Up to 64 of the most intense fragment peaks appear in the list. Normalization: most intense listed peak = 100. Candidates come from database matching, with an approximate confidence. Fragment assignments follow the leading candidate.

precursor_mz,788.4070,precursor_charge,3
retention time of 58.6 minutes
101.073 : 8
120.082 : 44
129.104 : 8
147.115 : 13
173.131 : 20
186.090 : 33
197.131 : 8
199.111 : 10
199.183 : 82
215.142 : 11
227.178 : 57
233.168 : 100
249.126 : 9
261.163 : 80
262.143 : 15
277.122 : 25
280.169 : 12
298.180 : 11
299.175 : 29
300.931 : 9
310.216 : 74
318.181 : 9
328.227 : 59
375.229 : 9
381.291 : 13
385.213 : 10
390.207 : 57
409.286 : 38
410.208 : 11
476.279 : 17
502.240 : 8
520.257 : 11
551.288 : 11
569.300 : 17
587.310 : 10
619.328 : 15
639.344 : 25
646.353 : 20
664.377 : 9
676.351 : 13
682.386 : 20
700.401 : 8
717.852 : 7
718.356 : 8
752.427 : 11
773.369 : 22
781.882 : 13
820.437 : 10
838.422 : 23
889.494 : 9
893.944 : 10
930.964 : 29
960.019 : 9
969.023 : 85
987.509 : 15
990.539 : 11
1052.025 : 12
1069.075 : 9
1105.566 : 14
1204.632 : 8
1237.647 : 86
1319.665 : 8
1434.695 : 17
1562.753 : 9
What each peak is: 147.115: y_1 | 262.143: y_2 | 375.229: y_3 | 476.279: y_4 | 639.344: y_5 | 752.427: y_6 | 889.494: y_7 | 990.539: y_8 | 1105.566: y_9 | 1204.632: y_10 | 1319.665: y_11 | 1434.695: y_12 | 717.852: y_12++ | 1562.753: y_13 | 781.882: y_13++ | 838.422: y_14++ | 930.964: y_16++ | 987.509: y_17++ | 1052.025: y_18++ | 261.163: b_2 | 390.207: b_3 | 129.104: y_1-H2O | 773.369: y_13-NH3++ | 893.944: y_15-NH3++ | 233.168: a_2 | 299.175: internal LGQ | 101.073: immonium Q | 120.082: immonium F | 718.356: y_12++ M+1
Suggested sequence: IFELGQIQDDVDTHIYTLDK
Est. probability: 0.99
Alternative assignments: none close
Theoretical neutral mass: 2362.1693 Da; Mass error: +12.6 ppm; Backbone bonds with an ion: 17 of 19

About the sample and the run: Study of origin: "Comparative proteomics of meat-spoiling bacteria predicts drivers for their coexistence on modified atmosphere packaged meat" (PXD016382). Sample conditions: material: bacterial cells; medium: meat simulation medium; time: exponential growth phase. The protease here was trypsin. Instrument: Q Exactive HF-X (fragmentation by HCD).